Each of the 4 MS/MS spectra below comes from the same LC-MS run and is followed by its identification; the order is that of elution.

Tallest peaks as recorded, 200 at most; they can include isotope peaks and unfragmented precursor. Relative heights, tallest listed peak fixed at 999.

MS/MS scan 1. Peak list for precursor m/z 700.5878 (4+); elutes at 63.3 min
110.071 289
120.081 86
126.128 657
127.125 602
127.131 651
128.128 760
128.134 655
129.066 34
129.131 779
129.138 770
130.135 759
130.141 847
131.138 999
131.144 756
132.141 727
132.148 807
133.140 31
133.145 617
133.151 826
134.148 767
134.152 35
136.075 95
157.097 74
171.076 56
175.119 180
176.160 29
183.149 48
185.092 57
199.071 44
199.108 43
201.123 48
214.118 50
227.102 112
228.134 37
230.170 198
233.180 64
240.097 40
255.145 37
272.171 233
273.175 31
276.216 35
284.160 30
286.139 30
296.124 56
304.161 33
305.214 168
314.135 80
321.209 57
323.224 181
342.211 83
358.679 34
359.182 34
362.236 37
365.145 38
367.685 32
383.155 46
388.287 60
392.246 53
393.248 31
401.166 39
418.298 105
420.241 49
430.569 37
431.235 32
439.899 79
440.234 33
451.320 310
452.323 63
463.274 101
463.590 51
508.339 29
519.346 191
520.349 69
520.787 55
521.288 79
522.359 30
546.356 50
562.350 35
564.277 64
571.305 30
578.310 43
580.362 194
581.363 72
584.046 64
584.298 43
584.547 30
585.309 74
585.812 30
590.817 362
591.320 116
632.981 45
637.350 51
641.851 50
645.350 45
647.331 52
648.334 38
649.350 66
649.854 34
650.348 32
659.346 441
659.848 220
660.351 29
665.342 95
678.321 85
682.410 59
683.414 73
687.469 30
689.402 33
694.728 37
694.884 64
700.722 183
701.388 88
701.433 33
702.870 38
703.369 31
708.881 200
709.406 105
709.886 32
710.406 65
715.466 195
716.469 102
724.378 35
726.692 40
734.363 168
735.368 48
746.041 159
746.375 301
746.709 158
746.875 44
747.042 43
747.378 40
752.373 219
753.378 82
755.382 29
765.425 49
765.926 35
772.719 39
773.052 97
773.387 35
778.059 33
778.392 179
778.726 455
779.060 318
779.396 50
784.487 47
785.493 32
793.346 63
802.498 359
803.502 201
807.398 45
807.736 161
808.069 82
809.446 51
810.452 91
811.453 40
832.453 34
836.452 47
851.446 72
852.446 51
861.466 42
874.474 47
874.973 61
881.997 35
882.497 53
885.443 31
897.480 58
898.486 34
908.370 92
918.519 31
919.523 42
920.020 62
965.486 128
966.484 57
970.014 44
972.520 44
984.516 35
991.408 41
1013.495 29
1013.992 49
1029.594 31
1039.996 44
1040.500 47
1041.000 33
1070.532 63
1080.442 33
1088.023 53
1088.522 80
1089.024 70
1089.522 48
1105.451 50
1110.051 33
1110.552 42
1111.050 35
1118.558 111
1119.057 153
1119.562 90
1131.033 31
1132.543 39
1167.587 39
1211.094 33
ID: [TMTpro]-DQTIRFDHVITNM[Oxidation]N[Deamidated]N[Deamidated]NYEPR
Posterior probability: 0.85
Close rivals: [TMTpro]-DQTIRFDHVITNM[Oxidation]N[Deamidated]NN[Deamidated]YEPR (confidence 0.05); [TMTpro]-DQTIRFDHVITN[Deamidated]M[Oxidation]NN[Deamidated]NYEPR (confidence 0.05)
The doubt is over which residue is modified.
Theoretical neutral mass: 2798.3254 Da
Fragment ions (best match): Imm-H 110.071, Imm-F 120.081, reporter ion 126.128, reporter ion 127.125, reporter ion 127.131, reporter ion 128.128, reporter ion 128.134, reporter ion 129.131, reporter ion 129.138, reporter ion 130.135, reporter ion 130.141, reporter ion 131.138, reporter ion 131.144, reporter ion 132.141, reporter ion 132.148, reporter ion 133.140, reporter ion 133.145, reporter ion 133.151, reporter ion 134.148, reporter ion 134.152, Imm-Y 136.075, y1 175.119, y2-NH3 255.145, y2 272.171, y2 13C 273.175, tag ion 305.214, a1 392.246, b1 420.241, b8^3 439.899, b8^3 13C 440.234, y4 564.277, b7^2 590.817, b7^2 13C 591.320, b3 649.350, b3 13C 650.348, b8^2 659.346, b8^2 13C 659.848, b8^2 13C2 660.351, y5 678.321, b9^2 708.881, b10^2 765.425, b10^2 13C 765.926, y6 793.346, y7 908.370, y8-CH4SO 991.408, y9-CH4SO 1105.451

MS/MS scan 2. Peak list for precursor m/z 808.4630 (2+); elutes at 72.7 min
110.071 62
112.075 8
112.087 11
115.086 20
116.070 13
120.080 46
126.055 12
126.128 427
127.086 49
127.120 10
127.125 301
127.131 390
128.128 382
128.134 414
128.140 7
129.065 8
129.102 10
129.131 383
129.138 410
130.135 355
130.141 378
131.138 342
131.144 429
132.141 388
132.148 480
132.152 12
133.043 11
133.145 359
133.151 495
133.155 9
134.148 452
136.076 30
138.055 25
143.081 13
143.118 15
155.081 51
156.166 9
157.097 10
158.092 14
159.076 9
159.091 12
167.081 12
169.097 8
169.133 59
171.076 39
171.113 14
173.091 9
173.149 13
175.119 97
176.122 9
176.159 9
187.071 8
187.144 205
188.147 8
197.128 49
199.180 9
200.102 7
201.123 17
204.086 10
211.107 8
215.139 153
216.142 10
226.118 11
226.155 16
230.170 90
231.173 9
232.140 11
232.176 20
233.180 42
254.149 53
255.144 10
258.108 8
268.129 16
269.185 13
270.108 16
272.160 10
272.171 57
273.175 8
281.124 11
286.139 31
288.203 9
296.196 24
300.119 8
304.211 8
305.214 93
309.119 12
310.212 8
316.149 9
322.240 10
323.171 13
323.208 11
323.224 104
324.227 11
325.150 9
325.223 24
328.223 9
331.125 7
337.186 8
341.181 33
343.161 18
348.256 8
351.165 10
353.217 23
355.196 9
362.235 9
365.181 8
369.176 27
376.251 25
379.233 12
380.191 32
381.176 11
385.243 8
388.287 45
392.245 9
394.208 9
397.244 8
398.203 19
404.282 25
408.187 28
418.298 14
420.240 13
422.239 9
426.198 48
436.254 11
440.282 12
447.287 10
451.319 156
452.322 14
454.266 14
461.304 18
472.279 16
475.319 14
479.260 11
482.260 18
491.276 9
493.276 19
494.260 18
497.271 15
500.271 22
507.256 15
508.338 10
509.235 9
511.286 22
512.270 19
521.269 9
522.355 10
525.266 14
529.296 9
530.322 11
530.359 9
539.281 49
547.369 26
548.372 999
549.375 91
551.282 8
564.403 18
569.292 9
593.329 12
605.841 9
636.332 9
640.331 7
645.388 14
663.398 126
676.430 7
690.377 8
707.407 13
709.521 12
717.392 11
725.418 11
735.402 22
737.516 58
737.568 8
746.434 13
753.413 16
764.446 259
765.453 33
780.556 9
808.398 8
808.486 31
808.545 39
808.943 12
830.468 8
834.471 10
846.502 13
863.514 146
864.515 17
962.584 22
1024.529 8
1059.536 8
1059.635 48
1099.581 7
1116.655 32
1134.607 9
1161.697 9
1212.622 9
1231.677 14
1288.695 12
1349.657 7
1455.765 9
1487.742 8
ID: TLLGDGPVVTDPK[TMTpro]
Posterior probability: 0.99
Theoretical neutral mass: 1614.9153 Da
Fragment ions: reporter ion 126.128, int. GP-CO 127.086, reporter ion 127.120, reporter ion 127.125, reporter ion 127.131, reporter ion 128.128, reporter ion 128.134, reporter ion 128.140, reporter ion 129.131, reporter ion 129.138, reporter ion 130.135, reporter ion 130.141, reporter ion 131.138, reporter ion 131.144, reporter ion 132.141, reporter ion 132.148, reporter ion 132.152, reporter ion 133.145, reporter ion 133.151, reporter ion 133.155, reporter ion 134.148, int. LG-CO 143.118, int. GP 155.081, int. LG 171.113, a2 187.144, a2 13C 188.147, b2-H2O 197.128, int. VT 201.123, b2 215.139, b2 13C 216.142, int. GPV 254.149, int. DGP 270.108, int. LGD 286.139, int. PVV 296.196, tag ion 305.214, b3-H2O 310.212, int. VTD 316.149, b3 328.223, int. LGDG 343.161, int. GPVV 353.217, int. DGPV 369.176, b4 385.243, int. PVVT 397.244, y1 451.319, y1 13C 452.322, a5 472.279, b5-H2O 482.260, b5 500.271, int. PVVTD 512.270, y7^2 530.322, y2-H2O 530.359, b6-H2O 539.281, y2 548.372, y2 13C 549.375, b7-H2O 636.332, y3-H2O 645.388, y3 663.398, a8 725.418, b8-H2O 735.402, y4-H2O 746.434, b8 753.413, y4 764.446, y4 13C 765.453, b9-H2O 834.471, y5 863.514, y5 13C 864.515, y6 962.584, y7 1059.635, y8 1116.655, y9 1231.677, y10 1288.695

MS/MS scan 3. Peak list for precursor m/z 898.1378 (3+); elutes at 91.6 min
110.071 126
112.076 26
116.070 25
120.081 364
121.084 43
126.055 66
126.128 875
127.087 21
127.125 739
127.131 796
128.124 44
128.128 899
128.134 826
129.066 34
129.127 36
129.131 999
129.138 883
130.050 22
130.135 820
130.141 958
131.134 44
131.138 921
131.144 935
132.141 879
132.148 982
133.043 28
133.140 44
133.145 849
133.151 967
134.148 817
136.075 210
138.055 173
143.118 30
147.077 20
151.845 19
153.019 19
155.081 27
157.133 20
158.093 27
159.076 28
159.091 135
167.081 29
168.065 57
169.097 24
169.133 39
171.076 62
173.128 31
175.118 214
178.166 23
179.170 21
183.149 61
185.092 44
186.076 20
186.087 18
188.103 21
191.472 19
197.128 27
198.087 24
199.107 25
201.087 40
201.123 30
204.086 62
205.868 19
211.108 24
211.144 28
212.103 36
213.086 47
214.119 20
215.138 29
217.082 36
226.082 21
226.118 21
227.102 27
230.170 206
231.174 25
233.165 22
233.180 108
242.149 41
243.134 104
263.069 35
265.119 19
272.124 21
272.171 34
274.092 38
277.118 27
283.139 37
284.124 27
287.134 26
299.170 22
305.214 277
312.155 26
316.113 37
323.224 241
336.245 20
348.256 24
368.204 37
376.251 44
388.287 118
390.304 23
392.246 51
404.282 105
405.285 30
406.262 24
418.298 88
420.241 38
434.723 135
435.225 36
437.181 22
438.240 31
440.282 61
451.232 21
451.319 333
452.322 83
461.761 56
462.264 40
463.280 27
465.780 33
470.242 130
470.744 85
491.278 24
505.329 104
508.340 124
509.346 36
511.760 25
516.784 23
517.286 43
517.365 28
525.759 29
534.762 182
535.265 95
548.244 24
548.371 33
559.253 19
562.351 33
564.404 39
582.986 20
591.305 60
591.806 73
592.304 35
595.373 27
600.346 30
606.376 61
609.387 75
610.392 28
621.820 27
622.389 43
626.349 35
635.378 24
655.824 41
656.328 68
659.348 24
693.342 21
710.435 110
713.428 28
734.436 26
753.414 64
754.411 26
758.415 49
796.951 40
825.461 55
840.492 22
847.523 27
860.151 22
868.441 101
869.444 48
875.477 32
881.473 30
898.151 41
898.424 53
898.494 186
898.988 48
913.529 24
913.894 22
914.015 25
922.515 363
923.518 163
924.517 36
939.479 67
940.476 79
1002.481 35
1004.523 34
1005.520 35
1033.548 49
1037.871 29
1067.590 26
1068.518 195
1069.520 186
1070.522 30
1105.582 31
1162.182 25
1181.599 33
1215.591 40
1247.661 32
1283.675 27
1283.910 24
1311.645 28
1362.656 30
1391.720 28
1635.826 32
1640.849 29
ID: [TMTpro]-VTTM[Oxidation]DAELEFAIQPN[Deamidated]TTGK[TMTpro] isolated at M+1
Posterior probability: 0.90
Theoretical neutral mass: 2690.3970 Da
Fragment ions: Imm-F 120.081, Imm-F 13C 121.084, reporter ion 126.128, reporter ion 127.125, reporter ion 127.131, reporter ion 128.124, reporter ion 128.128, reporter ion 128.134, reporter ion 129.127, reporter ion 129.131, reporter ion 129.138, reporter ion 130.135, reporter ion 130.141, reporter ion 131.134, reporter ion 131.138, reporter ion 131.144, reporter ion 132.141, reporter ion 132.148, reporter ion 133.140, reporter ion 133.145, reporter ion 133.151, reporter ion 134.148, tag ion 305.214, int. DAE 316.113, b1 404.282, b1 13C 405.285, y1 451.319, y1 13C 452.322, y6^2 461.761, y6^2 13C 462.264, b2 505.329, y2 508.340, y2 13C 509.346, y7-H2O^2 516.784, y7-H2O^2 13C 517.286, b3 606.376, y3 609.387, y3 13C 610.392, y4 710.435, b4 753.414, b4 13C 754.411, y5 825.461, b5 868.441, b5 13C 869.444, b6-CH4SO 875.477, y6 922.515, y6 13C 923.518, y6 13C2 924.517, b6 939.479, b6 13C 940.476, b7-CH4SO 1004.523, b7-CH4SO 13C 1005.520, y7-NH3 1033.548, b7 1068.518, b7 13C 1069.520, b7 13C2 1070.522, b8 1181.599

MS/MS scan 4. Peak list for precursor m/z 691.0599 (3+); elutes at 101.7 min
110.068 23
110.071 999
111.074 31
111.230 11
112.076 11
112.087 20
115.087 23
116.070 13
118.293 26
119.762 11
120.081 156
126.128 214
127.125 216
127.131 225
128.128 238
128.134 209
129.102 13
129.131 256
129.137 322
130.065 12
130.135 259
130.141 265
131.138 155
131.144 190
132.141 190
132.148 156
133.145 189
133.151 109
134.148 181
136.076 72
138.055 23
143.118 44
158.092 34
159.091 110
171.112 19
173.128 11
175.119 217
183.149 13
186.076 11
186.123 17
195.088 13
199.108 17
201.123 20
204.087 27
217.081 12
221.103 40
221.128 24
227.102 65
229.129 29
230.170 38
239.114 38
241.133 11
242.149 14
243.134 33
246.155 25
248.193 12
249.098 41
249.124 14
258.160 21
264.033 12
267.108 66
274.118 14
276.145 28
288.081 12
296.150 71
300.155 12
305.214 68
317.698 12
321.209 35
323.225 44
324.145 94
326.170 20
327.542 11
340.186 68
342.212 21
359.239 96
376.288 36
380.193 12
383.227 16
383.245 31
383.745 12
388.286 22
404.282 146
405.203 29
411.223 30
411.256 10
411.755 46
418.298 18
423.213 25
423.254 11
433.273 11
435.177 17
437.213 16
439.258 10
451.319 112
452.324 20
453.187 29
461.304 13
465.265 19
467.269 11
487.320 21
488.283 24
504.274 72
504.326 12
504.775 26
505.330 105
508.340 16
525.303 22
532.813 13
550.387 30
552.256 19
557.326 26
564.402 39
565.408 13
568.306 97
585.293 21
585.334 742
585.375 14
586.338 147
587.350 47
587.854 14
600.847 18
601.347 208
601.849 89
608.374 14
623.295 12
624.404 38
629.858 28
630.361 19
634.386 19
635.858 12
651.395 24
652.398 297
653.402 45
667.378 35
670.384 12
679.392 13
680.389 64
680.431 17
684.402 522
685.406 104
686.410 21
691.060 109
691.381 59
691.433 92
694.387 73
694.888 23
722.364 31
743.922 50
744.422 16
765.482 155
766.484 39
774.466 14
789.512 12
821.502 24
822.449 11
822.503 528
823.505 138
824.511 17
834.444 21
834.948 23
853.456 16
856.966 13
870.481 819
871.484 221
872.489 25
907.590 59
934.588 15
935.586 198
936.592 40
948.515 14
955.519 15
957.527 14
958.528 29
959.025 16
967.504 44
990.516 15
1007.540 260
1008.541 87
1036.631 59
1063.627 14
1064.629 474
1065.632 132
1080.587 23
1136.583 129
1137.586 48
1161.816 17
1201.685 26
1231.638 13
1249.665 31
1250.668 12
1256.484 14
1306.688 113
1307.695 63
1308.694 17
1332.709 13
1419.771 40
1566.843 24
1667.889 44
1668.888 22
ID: [TMTpro]-VTFLGLQ[Deamidated]HWVPELAR
Posterior probability: 0.99
Theoretical neutral mass: 2070.1587 Da
Fragment ions: Imm-H 110.071, Imm-H 13C 111.074, Imm-R-NH3 112.087, Imm-F 120.081, reporter ion 126.128, reporter ion 127.125, reporter ion 127.131, reporter ion 128.128, reporter ion 128.134, reporter ion 129.131, reporter ion 129.137, reporter ion 130.135, reporter ion 130.141, reporter ion 131.138, reporter ion 131.144, reporter ion 132.141, reporter ion 132.148, reporter ion 133.145, reporter ion 133.151, reporter ion 134.148, int. LG-CO 143.118, y1-NH3 158.092, Imm-W 159.091, int. LG 171.112, y1 175.119, int. PE-CO 199.108, int. TF-CO 221.128, int. PE 227.102, y2-NH3 229.129, int. Q[Deamidated]H-CO 239.114, int. LQ[Deamidated] 243.134, y2 246.155, int. TF 249.124, int. Q[Deamidated]H 267.108, int. HW-CO 296.150, int. GLQ[Deamidated] 300.155, tag ion 305.214, int. HW 324.145, int. VPE 326.170, int. PEL 340.186, y3-NH3 342.212, y3 359.239, a1 376.288, int. LQ[Deamidated]H 380.193, b1 404.282, int. PELA 411.223, int. HWV 423.213, int. GLQ[Deamidated]H 437.213, int. VPEL 439.258, int. Q[Deamidated]HW 453.187, b2-H2O 487.320, y4 488.283, y8^2 504.274, y8^2 13C 504.775, b2 505.330, int. Q[Deamidated]HWV 552.256, y5-NH3 568.306, y5 585.334, y5 13C 586.338, b8^2 601.347, b8^2 13C 601.849, a3 624.404, b3-H2O 634.386, b3 652.398, b3 13C 653.402, y6-NH3 667.378, y6 684.402, y6 13C 685.406, y6 13C2 686.410, parent^3 691.060, b9^2 694.387, b9^2 13C 694.888, b10^2 743.922, b10^2 13C 744.422, b4 765.482, b4 13C 766.484, b5 822.503, b5 13C 823.505, b5 13C2 824.511, y14^2 834.444, y14^2 13C 834.948, y7-NH3 853.456, b12^2 856.966, y7 870.481, y7 13C 871.484, y7 13C2 872.489, a6 907.590, b6 935.586, b6 13C 936.592, y8-NH3 990.516, y8 1007.540, y8 13C 1008.541, a7 1036.631, b7 1064.629, b7 13C 1065.632, y9 1136.583, y9 13C 1137.586, b8 1201.685, y10 1249.665, y10 13C 1250.668, y11 1306.688, y11 13C 1307.695, y11 13C2 1308.694, y12 1419.771, y13 1566.843, y14 1667.889, y14 13C 1668.888

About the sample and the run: Taxonomy: Homo sapiens. Proteolysis: trypsin. Fragmentation: HCD; instrument: Orbitrap Exploris 480.